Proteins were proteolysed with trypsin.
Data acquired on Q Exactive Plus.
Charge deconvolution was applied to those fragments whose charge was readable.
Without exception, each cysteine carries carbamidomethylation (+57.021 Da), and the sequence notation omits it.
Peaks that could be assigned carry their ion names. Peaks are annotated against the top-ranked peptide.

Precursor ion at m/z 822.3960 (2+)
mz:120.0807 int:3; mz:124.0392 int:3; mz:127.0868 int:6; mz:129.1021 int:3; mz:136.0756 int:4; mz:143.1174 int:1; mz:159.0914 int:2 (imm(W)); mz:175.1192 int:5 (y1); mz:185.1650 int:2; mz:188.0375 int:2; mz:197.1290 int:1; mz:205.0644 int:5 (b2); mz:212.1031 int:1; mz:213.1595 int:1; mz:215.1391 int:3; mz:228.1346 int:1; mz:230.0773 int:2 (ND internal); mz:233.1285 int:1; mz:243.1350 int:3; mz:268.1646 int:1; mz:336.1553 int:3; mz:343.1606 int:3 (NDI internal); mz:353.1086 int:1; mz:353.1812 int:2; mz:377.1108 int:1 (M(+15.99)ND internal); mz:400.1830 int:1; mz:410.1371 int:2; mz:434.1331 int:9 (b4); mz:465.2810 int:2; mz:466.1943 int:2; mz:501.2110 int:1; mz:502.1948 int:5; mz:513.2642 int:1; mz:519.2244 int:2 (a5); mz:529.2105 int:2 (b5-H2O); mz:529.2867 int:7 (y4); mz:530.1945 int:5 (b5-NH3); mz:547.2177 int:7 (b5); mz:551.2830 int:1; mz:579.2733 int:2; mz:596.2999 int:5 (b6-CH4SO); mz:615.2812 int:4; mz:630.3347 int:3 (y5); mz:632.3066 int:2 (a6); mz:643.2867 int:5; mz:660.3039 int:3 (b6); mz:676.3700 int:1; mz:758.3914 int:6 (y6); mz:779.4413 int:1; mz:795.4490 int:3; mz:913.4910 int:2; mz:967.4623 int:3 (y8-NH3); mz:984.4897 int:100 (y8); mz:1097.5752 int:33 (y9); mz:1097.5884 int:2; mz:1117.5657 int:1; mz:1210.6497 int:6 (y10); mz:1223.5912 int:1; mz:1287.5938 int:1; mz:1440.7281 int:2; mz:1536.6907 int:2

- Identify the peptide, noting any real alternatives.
  GM(+15.99)NDILPEQTPAWR
Confidence: 0.99

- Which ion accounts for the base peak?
  m/z 984.4897: y8, the last 8 residues (PEQTPAWR), charge 1+.

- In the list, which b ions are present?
  b2, b4, b5 and b6.